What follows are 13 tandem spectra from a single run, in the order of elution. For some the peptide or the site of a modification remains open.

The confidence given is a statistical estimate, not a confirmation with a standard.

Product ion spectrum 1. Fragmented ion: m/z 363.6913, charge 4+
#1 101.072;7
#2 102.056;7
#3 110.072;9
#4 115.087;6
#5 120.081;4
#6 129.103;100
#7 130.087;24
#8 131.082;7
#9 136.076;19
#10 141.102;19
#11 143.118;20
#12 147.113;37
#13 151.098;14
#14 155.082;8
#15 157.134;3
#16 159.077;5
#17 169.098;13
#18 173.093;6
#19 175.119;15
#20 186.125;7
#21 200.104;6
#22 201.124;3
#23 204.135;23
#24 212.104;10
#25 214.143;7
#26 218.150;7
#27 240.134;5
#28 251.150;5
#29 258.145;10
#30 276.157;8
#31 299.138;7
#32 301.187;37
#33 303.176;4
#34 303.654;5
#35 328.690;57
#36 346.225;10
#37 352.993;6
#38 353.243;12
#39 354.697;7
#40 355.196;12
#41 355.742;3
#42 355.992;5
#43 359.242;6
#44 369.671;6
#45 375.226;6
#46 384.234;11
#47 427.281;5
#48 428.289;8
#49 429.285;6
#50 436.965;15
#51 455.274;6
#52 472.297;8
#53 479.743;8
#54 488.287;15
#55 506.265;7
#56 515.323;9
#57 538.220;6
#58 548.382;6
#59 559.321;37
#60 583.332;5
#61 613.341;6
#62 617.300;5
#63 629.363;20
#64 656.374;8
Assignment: AQADKEVSAVKPGK and an aluminium ion in place of three protons (+23.958 Da), position not fixed by the fragments - toss-up
Measured neutral mass: 1450.736 Da
Assignments:
#1 101.072;7 imm. Q
#2 102.056;7 imm. E
#3 110.072;9 n/a
#4 115.087;6 n/a
#5 120.081;4 n/a
#6 129.103;100 y1-H2O
#7 130.087;24 y1-NH3
#8 131.082;7 n/a
#9 136.076;19 n/a
#10 141.102;19 n/a
#11 143.118;20 n/a
#12 147.113;37 y1
#13 151.098;14 y3++
#14 155.082;8 n/a
#15 157.134;3 n/a
#16 159.077;5 n/a
#17 169.098;13 n/a
#18 173.093;6 n/a
#19 175.119;15 n/a
#20 186.125;7 y2-H2O
#21 200.104;6 b2
#22 201.124;3 n/a
#23 204.135;23 y2
#24 212.104;10 n/a
#25 214.143;7 n/a
#26 218.150;7 n/a
#27 240.134;5 n/a
#28 251.150;5 n/a
#29 258.145;10 n/a
#30 276.157;8 n/a
#31 299.138;7 n/a
#32 301.187;37 y3
#33 303.176;4 n/a
#34 303.654;5 n/a
#35 328.690;57 n/a
#36 346.225;10 n/a
#37 352.993;6 n/a
#38 353.243;12 n/a
#39 354.697;7 n/a
#40 355.196;12 n/a
#41 355.742;3 n/a
#42 355.992;5 n/a
#43 359.242;6 n/a
#44 369.671;6 n/a
#45 375.226;6 n/a
#46 384.234;11 n/a
#47 427.281;5 n/a
#48 428.289;8 n/a
#49 429.285;6 y4
#50 436.965;15 n/a
#51 455.274;6 n/a
#52 472.297;8 n/a
#53 479.743;8 n/a
#54 488.287;15 n/a
#55 506.265;7 n/a
#56 515.323;9 n/a
#57 538.220;6 b5
#58 548.382;6 n/a
#59 559.321;37 n/a
#60 583.332;5 n/a
#61 613.341;6 n/a
#62 617.300;5 n/a
#63 629.363;20 n/a
#64 656.374;8 n/a

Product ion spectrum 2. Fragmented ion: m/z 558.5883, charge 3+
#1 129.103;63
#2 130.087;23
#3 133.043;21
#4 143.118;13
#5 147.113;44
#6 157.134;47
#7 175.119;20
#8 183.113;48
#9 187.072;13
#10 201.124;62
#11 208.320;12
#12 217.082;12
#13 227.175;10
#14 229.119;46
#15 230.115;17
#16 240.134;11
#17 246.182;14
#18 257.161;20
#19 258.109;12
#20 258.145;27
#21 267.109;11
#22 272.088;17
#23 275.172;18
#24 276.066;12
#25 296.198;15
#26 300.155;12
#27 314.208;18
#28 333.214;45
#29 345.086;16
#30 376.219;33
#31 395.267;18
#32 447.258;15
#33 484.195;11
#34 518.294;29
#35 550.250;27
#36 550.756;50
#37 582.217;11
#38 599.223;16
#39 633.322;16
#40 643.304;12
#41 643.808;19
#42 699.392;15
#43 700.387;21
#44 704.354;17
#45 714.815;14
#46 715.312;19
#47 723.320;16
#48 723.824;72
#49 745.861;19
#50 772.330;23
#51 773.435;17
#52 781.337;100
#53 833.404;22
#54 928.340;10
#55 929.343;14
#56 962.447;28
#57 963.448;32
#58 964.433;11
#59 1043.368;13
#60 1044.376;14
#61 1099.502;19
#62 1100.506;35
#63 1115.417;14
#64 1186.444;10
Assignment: unidentified
Measured neutral mass: 1672.743 Da

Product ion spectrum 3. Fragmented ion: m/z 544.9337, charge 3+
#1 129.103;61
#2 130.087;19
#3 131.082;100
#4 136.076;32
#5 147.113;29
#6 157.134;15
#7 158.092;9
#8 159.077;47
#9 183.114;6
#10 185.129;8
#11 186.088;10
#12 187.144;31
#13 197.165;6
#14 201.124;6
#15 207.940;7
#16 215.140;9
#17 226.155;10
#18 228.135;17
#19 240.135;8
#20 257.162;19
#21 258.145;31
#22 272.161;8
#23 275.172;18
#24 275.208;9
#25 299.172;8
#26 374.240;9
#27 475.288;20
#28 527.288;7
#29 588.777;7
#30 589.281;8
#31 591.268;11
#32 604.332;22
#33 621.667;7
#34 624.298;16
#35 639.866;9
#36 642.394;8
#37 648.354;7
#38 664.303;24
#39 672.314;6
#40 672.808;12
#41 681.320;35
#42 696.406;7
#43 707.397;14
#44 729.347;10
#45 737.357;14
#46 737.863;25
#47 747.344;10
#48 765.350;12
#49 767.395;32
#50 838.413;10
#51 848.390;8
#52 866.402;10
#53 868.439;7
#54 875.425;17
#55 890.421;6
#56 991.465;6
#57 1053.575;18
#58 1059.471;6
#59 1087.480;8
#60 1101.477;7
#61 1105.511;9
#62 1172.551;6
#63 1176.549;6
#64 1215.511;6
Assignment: not identified
Measured neutral mass: 1631.779 Da

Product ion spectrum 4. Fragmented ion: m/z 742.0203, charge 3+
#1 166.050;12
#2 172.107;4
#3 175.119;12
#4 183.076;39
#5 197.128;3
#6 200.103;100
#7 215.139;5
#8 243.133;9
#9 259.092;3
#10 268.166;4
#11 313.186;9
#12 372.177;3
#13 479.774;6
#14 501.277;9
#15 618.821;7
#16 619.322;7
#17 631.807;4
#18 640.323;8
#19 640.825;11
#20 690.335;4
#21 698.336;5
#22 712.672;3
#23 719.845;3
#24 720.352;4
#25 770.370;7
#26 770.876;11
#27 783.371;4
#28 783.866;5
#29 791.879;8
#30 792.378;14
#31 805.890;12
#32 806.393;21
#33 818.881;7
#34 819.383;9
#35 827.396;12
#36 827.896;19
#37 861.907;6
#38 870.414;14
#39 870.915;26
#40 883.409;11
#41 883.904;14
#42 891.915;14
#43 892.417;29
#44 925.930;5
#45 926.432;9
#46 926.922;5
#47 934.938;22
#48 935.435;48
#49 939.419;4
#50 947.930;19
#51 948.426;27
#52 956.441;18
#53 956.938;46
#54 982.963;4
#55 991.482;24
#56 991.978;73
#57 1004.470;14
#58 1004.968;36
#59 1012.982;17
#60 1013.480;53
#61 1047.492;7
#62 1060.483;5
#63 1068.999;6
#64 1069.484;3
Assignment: not identified
Measured neutral mass: 2223.039 Da

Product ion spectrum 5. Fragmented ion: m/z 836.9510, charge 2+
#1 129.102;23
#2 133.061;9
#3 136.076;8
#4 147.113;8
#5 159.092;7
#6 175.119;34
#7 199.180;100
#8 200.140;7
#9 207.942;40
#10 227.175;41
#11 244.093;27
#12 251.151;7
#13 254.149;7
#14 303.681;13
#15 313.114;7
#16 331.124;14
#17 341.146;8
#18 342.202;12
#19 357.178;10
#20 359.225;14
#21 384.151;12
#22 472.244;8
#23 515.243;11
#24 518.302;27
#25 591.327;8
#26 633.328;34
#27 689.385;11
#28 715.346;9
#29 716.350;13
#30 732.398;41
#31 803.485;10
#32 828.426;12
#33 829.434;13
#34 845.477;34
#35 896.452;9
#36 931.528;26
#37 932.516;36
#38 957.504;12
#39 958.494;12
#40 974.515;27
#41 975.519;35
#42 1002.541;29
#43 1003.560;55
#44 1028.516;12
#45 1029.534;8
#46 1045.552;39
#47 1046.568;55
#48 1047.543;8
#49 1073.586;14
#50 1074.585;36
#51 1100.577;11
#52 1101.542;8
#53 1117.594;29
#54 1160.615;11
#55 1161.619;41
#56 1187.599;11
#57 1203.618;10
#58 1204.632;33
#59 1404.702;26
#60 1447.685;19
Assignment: LIDQSAAEIVDTAK(carb)R - very likely
Explained intensity: 36%
Cleavages seen: 10 of 14
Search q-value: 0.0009
Measured neutral mass: 1671.887 Da
Stretches of unproven order: S5-A6, T12-K14
Assignments:
#1 129.102;23 n/a
#2 133.061;9 n/a
#3 136.076;8 n/a
#4 147.113;8 n/a
#5 159.092;7 n/a
#6 175.119;34 y1
#7 199.180;100 a2
#8 200.140;7 n/a
#9 207.942;40 n/a
#10 227.175;41 b2
#11 244.093;27 n/a
#12 251.151;7 n/a
#13 254.149;7 n/a
#14 303.681;13 n/a
#15 313.114;7 internal-DQS-H2O
#16 331.124;14 internal-DQS
#17 341.146;8 n/a
#18 342.202;12 b3
#19 357.178;10 internal-IDQ
#20 359.225;14 n/a
#21 384.151;12 n/a
#22 472.244;8 n/a
#23 515.243;11 n/a
#24 518.302;27 y4
#25 591.327;8 n/a
#26 633.328;34 y5
#27 689.385;11 n/a
#28 715.346;9 y13-NH3++
#29 716.350;13 n/a
#30 732.398;41 y6
#31 803.485;10 n/a
#32 828.426;12 n/a
#33 829.434;13 n/a
#34 845.477;34 y7
#35 896.452;9 n/a
#36 931.528;26 n/a
#37 932.516;36 n/a
#38 957.504;12 y8-NH3
#39 958.494;12 n/a
#40 974.515;27 y8
#41 975.519;35 n/a
#42 1002.541;29 n/a
#43 1003.560;55 n/a
#44 1028.516;12 n/a
#45 1029.534;8 n/a
#46 1045.552;39 y9
#47 1046.568;55 n/a
#48 1047.543;8 n/a
#49 1073.586;14 n/a
#50 1074.585;36 n/a
#51 1100.577;11 n/a
#52 1101.542;8 n/a
#53 1117.594;29 n/a
#54 1160.615;11 n/a
#55 1161.619;41 n/a
#56 1187.599;11 n/a
#57 1203.618;10 y11
#58 1204.632;33 n/a
#59 1404.702;26 n/a
#60 1447.685;19 n/a

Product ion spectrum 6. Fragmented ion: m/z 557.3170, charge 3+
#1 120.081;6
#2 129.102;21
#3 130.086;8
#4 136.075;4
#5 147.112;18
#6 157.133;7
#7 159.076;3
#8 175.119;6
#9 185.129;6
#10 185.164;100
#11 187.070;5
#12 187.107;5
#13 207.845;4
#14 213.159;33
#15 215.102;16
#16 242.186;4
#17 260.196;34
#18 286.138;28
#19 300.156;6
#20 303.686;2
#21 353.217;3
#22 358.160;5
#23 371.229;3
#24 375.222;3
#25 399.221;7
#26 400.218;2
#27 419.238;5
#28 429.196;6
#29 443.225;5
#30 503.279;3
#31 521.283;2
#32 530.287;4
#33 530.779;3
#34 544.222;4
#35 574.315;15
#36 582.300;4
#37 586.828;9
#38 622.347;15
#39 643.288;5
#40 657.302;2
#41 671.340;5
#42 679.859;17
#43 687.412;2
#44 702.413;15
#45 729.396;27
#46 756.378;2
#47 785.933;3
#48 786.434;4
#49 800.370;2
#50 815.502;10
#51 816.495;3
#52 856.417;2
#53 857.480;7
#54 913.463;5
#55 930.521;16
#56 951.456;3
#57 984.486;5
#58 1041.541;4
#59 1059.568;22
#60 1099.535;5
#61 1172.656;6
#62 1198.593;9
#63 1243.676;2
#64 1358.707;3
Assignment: no peptide assigned
Measured neutral mass: 1668.929 Da

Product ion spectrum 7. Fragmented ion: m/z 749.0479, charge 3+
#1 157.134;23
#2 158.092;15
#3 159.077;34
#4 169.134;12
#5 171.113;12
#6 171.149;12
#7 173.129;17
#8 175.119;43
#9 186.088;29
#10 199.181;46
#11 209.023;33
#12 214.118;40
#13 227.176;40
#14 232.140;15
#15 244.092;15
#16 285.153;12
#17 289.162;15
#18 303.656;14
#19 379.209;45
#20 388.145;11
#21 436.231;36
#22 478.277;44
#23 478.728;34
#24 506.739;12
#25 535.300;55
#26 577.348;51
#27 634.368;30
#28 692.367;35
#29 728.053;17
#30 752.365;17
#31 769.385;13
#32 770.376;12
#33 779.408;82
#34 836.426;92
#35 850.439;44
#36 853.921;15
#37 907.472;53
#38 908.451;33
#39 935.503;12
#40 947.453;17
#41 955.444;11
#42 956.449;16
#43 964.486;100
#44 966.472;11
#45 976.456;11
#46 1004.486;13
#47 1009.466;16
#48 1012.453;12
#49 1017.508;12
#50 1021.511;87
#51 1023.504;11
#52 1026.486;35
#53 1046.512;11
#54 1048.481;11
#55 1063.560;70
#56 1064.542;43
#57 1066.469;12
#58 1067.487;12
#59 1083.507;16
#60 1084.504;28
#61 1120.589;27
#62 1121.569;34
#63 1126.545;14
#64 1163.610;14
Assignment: LLNENGQE(cam)GAVVNASDVVFGR - likely or LLNE(cam)NGQEGAVVNASDVVFGR - long shot
Localization is not certain.
Measured neutral mass: 2244.122 Da
Assignments, assuming the first:
#1 157.134;23 n/a
#2 158.092;15 y1-NH3
#3 159.077;34 internal-AS
#4 169.134;12 n/a
#5 171.113;12 internal-AV
#6 171.149;12 n/a
#7 173.129;17 n/a
#8 175.119;43 y1
#9 186.088;29 internal-GQ
#10 199.181;46 a2
#11 209.023;33 n/a
#12 214.118;40 internal-VN
#13 227.176;40 b2
#14 232.140;15 y2
#15 244.092;15 internal-NE
#16 285.153;12 internal-VNA
#17 289.162;15 n/a
#18 303.656;14 n/a
#19 379.209;45 y3
#20 388.145;11 internal-NASD
#21 436.231;36 n/a
#22 478.277;44 y4
#23 478.728;34 n/a
#24 506.739;12 n/a
#25 535.300;55 n/a
#26 577.348;51 y5
#27 634.368;30 n/a
#28 692.367;35 y6
#29 728.053;17 n/a
#30 752.365;17 b7-NH3
#31 769.385;13 b7
#32 770.376;12 n/a
#33 779.408;82 y7
#34 836.426;92 n/a
#35 850.439;44 y8
#36 853.921;15 n/a
#37 907.472;53 n/a
#38 908.451;33 n/a
#39 935.503;12 n/a
#40 947.453;17 y9-NH3
#41 955.444;11 b8
#42 956.449;16 n/a
#43 964.486;100 y9
#44 966.472;11 n/a
#45 976.456;11 n/a
#46 1004.486;13 n/a
#47 1009.466;16 n/a
#48 1012.453;12 b9
#49 1017.508;12 n/a
#50 1021.511;87 n/a
#51 1023.504;11 n/a
#52 1026.486;35 n/a
#53 1046.512;11 y10-NH3
#54 1048.481;11 n/a
#55 1063.560;70 y10
#56 1064.542;43 n/a
#57 1066.469;12 b10-NH3
#58 1067.487;12 n/a
#59 1083.507;16 b10
#60 1084.504;28 n/a
#61 1120.589;27 n/a
#62 1121.569;34 n/a
#63 1126.545;14 n/a
#64 1163.610;14 n/a

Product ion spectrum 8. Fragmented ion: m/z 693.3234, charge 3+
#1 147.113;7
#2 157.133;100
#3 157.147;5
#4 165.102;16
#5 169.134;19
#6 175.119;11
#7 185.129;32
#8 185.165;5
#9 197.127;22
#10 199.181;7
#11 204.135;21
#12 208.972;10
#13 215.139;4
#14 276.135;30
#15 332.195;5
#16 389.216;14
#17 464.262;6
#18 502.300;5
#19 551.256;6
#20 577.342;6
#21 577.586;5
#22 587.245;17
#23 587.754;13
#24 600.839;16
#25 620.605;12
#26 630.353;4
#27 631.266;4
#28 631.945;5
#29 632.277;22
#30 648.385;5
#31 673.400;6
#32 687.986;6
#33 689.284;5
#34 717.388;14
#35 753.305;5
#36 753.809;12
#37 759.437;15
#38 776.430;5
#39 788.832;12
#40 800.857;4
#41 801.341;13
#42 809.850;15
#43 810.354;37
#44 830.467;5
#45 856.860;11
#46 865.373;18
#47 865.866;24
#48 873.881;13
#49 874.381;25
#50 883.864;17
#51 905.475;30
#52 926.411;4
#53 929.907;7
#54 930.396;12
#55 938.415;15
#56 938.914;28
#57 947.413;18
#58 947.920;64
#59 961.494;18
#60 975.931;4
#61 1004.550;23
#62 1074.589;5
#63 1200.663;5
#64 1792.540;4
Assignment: AIFQLENGFDSTSGALGQGK with a calcium ion in place of two protons (+37.947 Da) (unlocalised) - very likely
Measured neutral mass: 2076.948 Da
Assignments:
#1 147.113;7 y1
#2 157.133;100 a2
#3 157.147;5 n/a
#4 165.102;16 n/a
#5 169.134;19 n/a
#6 175.119;11 n/a
#7 185.129;32 b2
#8 185.165;5 n/a
#9 197.127;22 n/a
#10 199.181;7 n/a
#11 204.135;21 y2
#12 208.972;10 n/a
#13 215.139;4 n/a
#14 276.135;30 n/a
#15 332.195;5 b3
#16 389.216;14 y4
#17 464.262;6 n/a
#18 502.300;5 y5
#19 551.256;6 n/a
#20 577.342;6 n/a
#21 577.586;5 n/a
#22 587.245;17 n/a
#23 587.754;13 n/a
#24 600.839;16 n/a
#25 620.605;12 n/a
#26 630.353;4 y7
#27 631.266;4 n/a
#28 631.945;5 y18+++
#29 632.277;22 n/a
#30 648.385;5 n/a
#31 673.400;6 n/a
#32 687.986;6 n/a
#33 689.284;5 n/a
#34 717.388;14 y8
#35 753.305;5 y15++
#36 753.809;12 n/a
#37 759.437;15 n/a
#38 776.430;5 n/a
#39 788.832;12 n/a
#40 800.857;4 y16-H2O++
#41 801.341;13 y16-NH3++
#42 809.850;15 y16++
#43 810.354;37 n/a
#44 830.467;5 n/a
#45 856.860;11 n/a
#46 865.373;18 y17-NH3++
#47 865.866;24 n/a
#48 873.881;13 y17++
#49 874.381;25 y17++ isotope
#50 883.864;17 n/a
#51 905.475;30 y10
#52 926.411;4 n/a
#53 929.907;7 n/a
#54 930.396;12 n/a
#55 938.415;15 y18-H2O++
#56 938.914;28 y18-NH3++
#57 947.413;18 y18++
#58 947.920;64 n/a
#59 961.494;18 n/a
#60 975.931;4 n/a
#61 1004.550;23 n/a
#62 1074.589;5 n/a
#63 1200.663;5 n/a
#64 1792.540;4 n/a

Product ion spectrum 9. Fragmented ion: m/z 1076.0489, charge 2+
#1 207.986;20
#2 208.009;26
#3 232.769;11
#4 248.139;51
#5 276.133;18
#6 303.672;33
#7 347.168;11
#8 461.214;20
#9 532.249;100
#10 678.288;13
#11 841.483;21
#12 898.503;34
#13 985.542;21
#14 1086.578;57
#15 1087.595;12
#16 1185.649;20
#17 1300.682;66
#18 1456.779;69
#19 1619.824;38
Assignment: (cam)-AFANAYGVDVTSGPLNGLTAR - likely
Measured neutral mass: 2150.083 Da
Assignments:
#1 207.986;20 n/a
#2 208.009;26 n/a
#3 232.769;11 n/a
#4 248.139;51 a2
#5 276.133;18 b2
#6 303.672;33 n/a
#7 347.168;11 b3
#8 461.214;20 b4
#9 532.249;100 b5
#10 678.288;13 b6-NH3
#11 841.483;21 y8
#12 898.503;34 y9
#13 985.542;21 y10
#14 1086.578;57 y11
#15 1087.595;12 n/a
#16 1185.649;20 y12
#17 1300.682;66 y13
#18 1456.779;69 y15
#19 1619.824;38 y16

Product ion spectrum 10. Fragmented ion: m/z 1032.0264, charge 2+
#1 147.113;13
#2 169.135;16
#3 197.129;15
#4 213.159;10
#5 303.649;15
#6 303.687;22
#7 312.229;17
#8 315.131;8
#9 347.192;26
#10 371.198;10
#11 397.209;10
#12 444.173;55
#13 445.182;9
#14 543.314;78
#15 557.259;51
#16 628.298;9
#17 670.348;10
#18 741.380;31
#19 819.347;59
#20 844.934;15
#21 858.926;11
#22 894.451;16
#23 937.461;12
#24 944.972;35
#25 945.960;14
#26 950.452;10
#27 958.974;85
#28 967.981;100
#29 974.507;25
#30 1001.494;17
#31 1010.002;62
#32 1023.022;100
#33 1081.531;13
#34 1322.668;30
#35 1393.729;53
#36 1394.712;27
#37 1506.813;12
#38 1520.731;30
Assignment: unidentified
Measured neutral mass: 2062.038 Da

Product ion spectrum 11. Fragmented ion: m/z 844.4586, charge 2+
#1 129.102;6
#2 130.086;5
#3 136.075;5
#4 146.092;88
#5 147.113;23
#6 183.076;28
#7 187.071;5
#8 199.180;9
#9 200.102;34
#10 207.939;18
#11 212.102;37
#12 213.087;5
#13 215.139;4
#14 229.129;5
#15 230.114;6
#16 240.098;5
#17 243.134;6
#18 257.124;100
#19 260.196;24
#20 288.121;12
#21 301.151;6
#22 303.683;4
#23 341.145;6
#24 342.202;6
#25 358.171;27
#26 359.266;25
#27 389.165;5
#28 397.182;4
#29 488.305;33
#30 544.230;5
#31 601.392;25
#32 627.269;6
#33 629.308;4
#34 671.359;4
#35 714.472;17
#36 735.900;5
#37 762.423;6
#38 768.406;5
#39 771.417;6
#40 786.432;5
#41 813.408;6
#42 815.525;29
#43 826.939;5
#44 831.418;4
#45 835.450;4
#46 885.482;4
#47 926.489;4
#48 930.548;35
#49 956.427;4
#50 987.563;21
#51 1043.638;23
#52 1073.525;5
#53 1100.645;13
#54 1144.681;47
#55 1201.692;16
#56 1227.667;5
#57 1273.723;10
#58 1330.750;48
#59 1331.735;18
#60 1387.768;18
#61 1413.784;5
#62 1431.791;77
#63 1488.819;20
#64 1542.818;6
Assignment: (cam)-AQTGETLDTLLEVIK - toss-up
Measured neutral mass: 1686.903 Da
Assignments:
#1 129.102;6 y1-H2O
#2 130.086;5 y1-NH3
#3 136.075;5 n/a
#4 146.092;88 n/a
#5 147.113;23 y1
#6 183.076;28 n/a
#7 187.071;5 internal-GE
#8 199.180;9 n/a
#9 200.102;34 n/a
#10 207.939;18 n/a
#11 212.102;37 internal-QT-H2O
#12 213.087;5 n/a
#13 215.139;4 internal-TL
#14 229.129;5 a2
#15 230.114;6 internal-QT
#16 240.098;5 b2-NH3
#17 243.134;6 internal-LE
#18 257.124;100 b2
#19 260.196;24 y2
#20 288.121;12 internal-TGE
#21 301.151;6 n/a
#22 303.683;4 n/a
#23 341.145;6 b3-NH3
#24 342.202;6 internal-LEV
#25 358.171;27 b3
#26 359.266;25 y3
#27 389.165;5 internal-TGET
#28 397.182;4 b4-H2O
#29 488.305;33 y4
#30 544.230;5 b5
#31 601.392;25 y5
#32 627.269;6 b6-H2O
#33 629.308;4 n/a
#34 671.359;4 n/a
#35 714.472;17 y6
#36 735.900;5 n/a
#37 762.423;6 n/a
#38 768.406;5 n/a
#39 771.417;6 y14-H2O++
#40 786.432;5 n/a
#41 813.408;6 n/a
#42 815.525;29 y7
#43 826.939;5 n/a
#44 831.418;4 n/a
#45 835.450;4 p-H2O++
#46 885.482;4 n/a
#47 926.489;4 n/a
#48 930.548;35 y8
#49 956.427;4 b9-H2O
#50 987.563;21 n/a
#51 1043.638;23 y9
#52 1073.525;5 n/a
#53 1100.645;13 n/a
#54 1144.681;47 y10
#55 1201.692;16 n/a
#56 1227.667;5 n/a
#57 1273.723;10 y11
#58 1330.750;48 y12
#59 1331.735;18 n/a
#60 1387.768;18 n/a
#61 1413.784;5 y13-H2O
#62 1431.791;77 y13
#63 1488.819;20 n/a
#64 1542.818;6 y14-NH3

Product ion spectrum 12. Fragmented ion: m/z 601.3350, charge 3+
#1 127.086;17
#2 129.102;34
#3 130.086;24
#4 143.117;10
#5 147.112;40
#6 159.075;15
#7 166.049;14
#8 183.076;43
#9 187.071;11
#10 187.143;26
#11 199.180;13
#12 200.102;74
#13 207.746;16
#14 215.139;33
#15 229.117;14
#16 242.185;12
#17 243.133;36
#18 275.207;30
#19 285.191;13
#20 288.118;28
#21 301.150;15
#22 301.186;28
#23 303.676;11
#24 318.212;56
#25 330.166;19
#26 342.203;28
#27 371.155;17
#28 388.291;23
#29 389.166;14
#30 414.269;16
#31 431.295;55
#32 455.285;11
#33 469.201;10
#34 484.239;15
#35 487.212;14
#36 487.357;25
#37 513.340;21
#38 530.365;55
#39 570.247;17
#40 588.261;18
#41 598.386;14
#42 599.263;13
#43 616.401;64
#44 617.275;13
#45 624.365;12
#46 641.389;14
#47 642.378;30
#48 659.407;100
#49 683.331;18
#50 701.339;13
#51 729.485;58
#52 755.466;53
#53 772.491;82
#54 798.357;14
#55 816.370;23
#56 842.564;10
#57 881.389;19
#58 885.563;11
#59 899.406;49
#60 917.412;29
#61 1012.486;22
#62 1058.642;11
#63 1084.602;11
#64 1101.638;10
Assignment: AQTGETLDTLLEVIK(carb)K - very likely
Explained intensity: 74%
Cleavages seen: 13 of 15
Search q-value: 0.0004
Measured neutral mass: 1800.983 Da
Stretches of unproven order: A1-Q2, G4-E5
Assignments:
#1 127.086;17 n/a
#2 129.102;34 y1-H2O
#3 130.086;24 y1-NH3
#4 143.117;10 n/a
#5 147.112;40 y1
#6 159.075;15 internal-TG
#7 166.049;14 n/a
#8 183.076;43 b2-NH3
#9 187.071;11 internal-GE
#10 187.143;26 internal-TL-CO
#11 199.180;13 n/a
#12 200.102;74 b2
#13 207.746;16 n/a
#14 215.139;33 internal-TL
#15 229.117;14 internal-LD
#16 242.185;12 n/a
#17 243.133;36 internal-LE
#18 275.207;30 n/a
#19 285.191;13 internal-IK(carb)
#20 288.118;28 internal-TGE
#21 301.150;15 b3
#22 301.186;28 y2-NH3
#23 303.676;11 n/a
#24 318.212;56 y2
#25 330.166;19 internal-TLD
#26 342.203;28 internal-LEV
#27 371.155;17 n/a
#28 388.291;23 n/a
#29 389.166;14 internal-TGET
#30 414.269;16 y3-NH3
#31 431.295;55 y3
#32 455.285;11 internal-LLEV
#33 469.201;10 b5-H2O
#34 484.239;15 n/a
#35 487.212;14 b5
#36 487.357;25 n/a
#37 513.340;21 y4-NH3
#38 530.365;55 y4
#39 570.247;17 b6-H2O
#40 588.261;18 b6
#41 598.386;14 n/a
#42 599.263;13 n/a
#43 616.401;64 n/a
#44 617.275;13 n/a
#45 624.365;12 n/a
#46 641.389;14 y5-H2O
#47 642.378;30 y5-NH3
#48 659.407;100 y5
#49 683.331;18 b7-H2O
#50 701.339;13 b7
#51 729.485;58 n/a
#52 755.466;53 y6-NH3
#53 772.491;82 y6
#54 798.357;14 b8-H2O
#55 816.370;23 b8
#56 842.564;10 n/a
#57 881.389;19 n/a
#58 885.563;11 y7
#59 899.406;49 b9-H2O
#60 917.412;29 b9
#61 1012.486;22 b10-H2O
#62 1058.642;11 n/a
#63 1084.602;11 n/a
#64 1101.638;10 y9

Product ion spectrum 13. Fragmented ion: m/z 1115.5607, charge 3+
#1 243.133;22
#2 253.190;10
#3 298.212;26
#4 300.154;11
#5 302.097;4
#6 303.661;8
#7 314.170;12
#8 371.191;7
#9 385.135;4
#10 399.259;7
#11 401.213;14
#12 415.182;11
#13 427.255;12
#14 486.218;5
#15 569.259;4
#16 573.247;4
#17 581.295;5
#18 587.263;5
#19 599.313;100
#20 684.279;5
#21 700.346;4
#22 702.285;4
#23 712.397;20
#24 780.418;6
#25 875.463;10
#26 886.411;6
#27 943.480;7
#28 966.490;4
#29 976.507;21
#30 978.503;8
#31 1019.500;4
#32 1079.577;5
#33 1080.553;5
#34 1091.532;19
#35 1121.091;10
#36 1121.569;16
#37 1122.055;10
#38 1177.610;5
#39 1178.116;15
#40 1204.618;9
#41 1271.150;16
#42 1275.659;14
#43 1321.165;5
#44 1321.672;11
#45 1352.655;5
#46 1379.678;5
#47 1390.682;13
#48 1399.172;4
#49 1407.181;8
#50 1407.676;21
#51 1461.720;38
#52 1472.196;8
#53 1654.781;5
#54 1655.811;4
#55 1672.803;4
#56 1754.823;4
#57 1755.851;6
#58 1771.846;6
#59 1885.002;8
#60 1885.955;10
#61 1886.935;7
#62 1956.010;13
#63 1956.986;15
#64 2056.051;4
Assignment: not identified
Measured neutral mass: 3343.660 Da

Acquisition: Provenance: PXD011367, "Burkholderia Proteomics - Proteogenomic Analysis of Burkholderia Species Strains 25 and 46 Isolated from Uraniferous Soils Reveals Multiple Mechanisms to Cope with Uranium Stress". Derived from Burkholderia sp. H5.7(2011). The proteins were cleaved with trypsin. Acquired on Q Exactive.